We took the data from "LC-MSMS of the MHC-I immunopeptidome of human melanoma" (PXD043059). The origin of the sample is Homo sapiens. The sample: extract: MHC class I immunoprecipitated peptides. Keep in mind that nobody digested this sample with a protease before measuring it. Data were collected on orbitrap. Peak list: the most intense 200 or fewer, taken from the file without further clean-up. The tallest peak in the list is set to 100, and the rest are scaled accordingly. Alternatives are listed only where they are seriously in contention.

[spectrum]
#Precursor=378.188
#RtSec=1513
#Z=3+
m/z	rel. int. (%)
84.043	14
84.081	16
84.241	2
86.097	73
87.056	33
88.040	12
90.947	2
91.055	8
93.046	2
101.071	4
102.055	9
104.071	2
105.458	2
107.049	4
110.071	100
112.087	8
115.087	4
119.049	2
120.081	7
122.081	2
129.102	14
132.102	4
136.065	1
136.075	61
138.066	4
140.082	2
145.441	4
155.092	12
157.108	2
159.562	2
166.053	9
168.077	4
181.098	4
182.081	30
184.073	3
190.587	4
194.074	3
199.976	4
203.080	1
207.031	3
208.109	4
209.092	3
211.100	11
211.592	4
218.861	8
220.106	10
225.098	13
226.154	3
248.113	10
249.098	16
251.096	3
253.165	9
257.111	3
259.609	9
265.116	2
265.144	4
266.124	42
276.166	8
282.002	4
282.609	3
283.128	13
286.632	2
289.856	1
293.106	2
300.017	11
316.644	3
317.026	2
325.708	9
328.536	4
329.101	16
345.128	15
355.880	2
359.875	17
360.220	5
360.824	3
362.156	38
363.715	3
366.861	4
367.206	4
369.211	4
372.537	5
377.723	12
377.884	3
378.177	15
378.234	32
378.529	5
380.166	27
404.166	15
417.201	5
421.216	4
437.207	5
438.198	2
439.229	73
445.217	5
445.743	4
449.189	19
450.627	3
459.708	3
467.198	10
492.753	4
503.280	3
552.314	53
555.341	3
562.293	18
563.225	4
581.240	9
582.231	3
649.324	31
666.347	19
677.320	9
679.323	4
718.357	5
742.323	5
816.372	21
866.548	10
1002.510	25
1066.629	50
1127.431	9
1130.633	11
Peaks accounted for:
182.081 → y1 +Y
283.128 → y2 +T
439.229 → y3 +R
552.314 → y4 +I
266.124 → b2 +HQ
380.166 → b3 +N
190.587 → b3²⁺
467.198 → b4 +S
581.240 → b5 +N
265.116 → y2-H2O
421.216 → y3-H2O
649.324 → y5-NH3
248.113 → b2-H2O
249.098 → b2-NH3
362.156 → b3-H2O
449.189 → b4-H2O
225.098 → b4-H2O²⁺
563.225 → b5-H2O
282.609 → b5-NH3²⁺
417.201 → b7-NH3²⁺
84.043 → immonium Q-NH3
86.097 → immonium L/I
87.056 → immonium N
101.071 → immonium Q
110.071 → immonium H
112.087 → immonium R-NH3
136.075 → immonium Y
Top hit: HQNSNIRTY
Reliability: 99%
Mods: none; Elemental formula: C47H73N17O16; Intensity explained: 52%; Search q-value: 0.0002; Source protein: Dymeclin (DYM, Q7RTS9); Location: 357-365